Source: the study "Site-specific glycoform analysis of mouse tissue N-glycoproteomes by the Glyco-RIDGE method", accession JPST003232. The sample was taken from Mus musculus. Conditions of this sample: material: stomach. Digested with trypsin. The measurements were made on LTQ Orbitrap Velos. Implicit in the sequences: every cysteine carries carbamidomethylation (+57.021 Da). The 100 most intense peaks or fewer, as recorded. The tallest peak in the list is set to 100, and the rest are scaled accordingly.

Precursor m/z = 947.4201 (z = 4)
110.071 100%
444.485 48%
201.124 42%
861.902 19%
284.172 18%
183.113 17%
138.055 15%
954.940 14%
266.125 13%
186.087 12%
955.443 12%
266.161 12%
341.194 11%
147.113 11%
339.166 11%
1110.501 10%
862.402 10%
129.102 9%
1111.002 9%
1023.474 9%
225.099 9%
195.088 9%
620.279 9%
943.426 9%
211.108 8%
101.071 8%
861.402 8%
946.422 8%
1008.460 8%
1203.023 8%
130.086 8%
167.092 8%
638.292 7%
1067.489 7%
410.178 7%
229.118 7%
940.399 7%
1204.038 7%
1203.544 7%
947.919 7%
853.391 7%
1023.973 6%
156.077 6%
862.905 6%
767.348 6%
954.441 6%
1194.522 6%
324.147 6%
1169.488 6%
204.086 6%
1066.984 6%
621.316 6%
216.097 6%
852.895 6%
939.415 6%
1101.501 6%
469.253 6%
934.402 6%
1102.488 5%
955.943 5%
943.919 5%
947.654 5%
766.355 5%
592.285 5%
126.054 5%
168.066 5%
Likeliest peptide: EVQGSHQGQTDSQGQSSHWHQTDRQGQSSQ(deam)QGHK
Est. probability: 25%
Alternative assignments: EVQGSHQGQTDSQGQSSHWHQTDRQ(deam)GQSSQQGHK, 20%; EVQGSHQGQTDSQGQSSHWHQ(deam)TDRQGQSSQQGHK, 20%; EVQGSHQGQTDSQGQSSHWHQTDRQGQ(deam)SSQQGHK, 20%
Too few site-determining ions to place the modification firmly.
Protein: Repetin (Rptn, P97347); Protein's organism: Mus musculus; Neutral mass: 3785.651 Da
Peak assignments (top candidate): 101.07 (imm Q) | 110.07 (imm H) | 129.10 (y1-H2O) | 130.09 (y1-NH3) | 147.11 (y1) | 167.09 (internal GH-CO) | 186.09 (internal QG) | 195.09 (internal GH) | 201.12 (a2) | 211.11 (b2-H2O) | 216.10 (internal SQ) | 225.10 (internal SH) | 229.12 (b2) | 266.13 (internal HQ) | 266.16 (y2-H2O) | 284.17 (y2) | 324.15 (internal HW) | 339.17 (b3-H2O) | 341.19 (y3) | 410.18 (internal QGSH) | 469.25 (y4) | 620.28 (b6-H2O) | 638.29 (b6) | 766.36 (b7) | 852.90 (y15-H2O 2+) | 853.39 (y15-NH3 2+) | 861.90 (y15 2+) | 862.40 (y15 2+ iso1) | 862.91 (y15 2+ iso2) | 934.40 (b9-NH3) | 954.94 (y16 2+) | 955.44 (y16 2+ iso1) | 955.94 (y16 2+ iso2) | 1023.47 (y17 2+) | 1023.97 (y17 2+ iso1) | 1066.98 (y18 2+) | 1067.49 (y18 2+ iso1) | 1101.50 (y19-H2O 2+) | 1110.50 (y19 2+) | 1111.00 (y19 2+ iso1) | 1194.52 (y21-NH3 2+)